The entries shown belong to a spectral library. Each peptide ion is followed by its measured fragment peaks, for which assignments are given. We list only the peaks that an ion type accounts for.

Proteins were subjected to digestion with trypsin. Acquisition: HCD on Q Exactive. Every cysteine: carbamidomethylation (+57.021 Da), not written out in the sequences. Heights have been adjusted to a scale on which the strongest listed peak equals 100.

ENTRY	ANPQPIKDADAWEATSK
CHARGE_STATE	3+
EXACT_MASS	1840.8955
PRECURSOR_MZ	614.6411
> 186.0877 51 (b2+)
> 234.1447 67 (y2+)
> 335.1931 54 (y3+)
> 387.1668 21 (int AWE)
> 406.2301 65 (y4+)
> 436.2584 23 (int PQPI)
> 454.2669 24 (int PIKD)
> 517.2626 24 (y5-H2O+)
> 535.2728 78 (y5+)
> 611.2924 57 (y11++)
> 716.3580 57 (y13++)
> 721.3523 72 (y6+)
> 771.3889 24 (y14-H2O++)
> 771.8813 33 (y14-NH3++)
> 772.3790 35 (y14-NH3++ isotope)
> 792.3898 67 (y7+)
> 907.4138 35 (y8+)
> 978.4472 45 (y9+)
> 1093.4767 100 (y10+)
> 1221.5812 74 (y11+)
Confidence: 99%

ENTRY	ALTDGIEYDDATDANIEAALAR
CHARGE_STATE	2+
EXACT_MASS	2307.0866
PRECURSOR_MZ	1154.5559
> 185.1286 23 (b2+)
> 199.0706 9 (int TD-H2O)
> 215.1389 11 (int LT)
> 217.0815 16 (int TD)
> 246.1560 12 (y2+)
> 274.1027 33 (int TDG)
> 286.1403 19 (int DGI)
> 286.1765 9 (b3+)
> 300.1568 8 (int GIE)
> 359.2407 16 (y3+)
> 383.1935 9 (b4-H2O+)
> 387.1863 13 (int LTDG)
> 415.1855 8 (int DGIE)
> 430.2285 9 (a5+)
> 430.2786 22 (y4+)
> 440.2130 25 (b5-H2O+)
> 458.2251 27 (b5+)
> 501.3162 52 (y5+)
> 553.3045 12 (b6-H2O+)
> 630.3567 35 (y6+)
> 743.4405 19 (y7+)
> 857.4881 25 (y8+)
> 928.5228 100 (y9+)
> 1043.5518 31 (y10+)
> 1144.5992 46 (y11+)
> 1215.6340 60 (y12+)
> 1330.6609 56 (y13+)
> 1427.6741 9 (y14-H2O+)
> 1445.6880 73 (y14+)
> 1608.7590 64 (y15+)
> 1609.7527 71 (y15+ isotope)
> 1719.7859 27 (y16-H2O+)
> 1737.7972 63 (y16+)
Confidence: 99%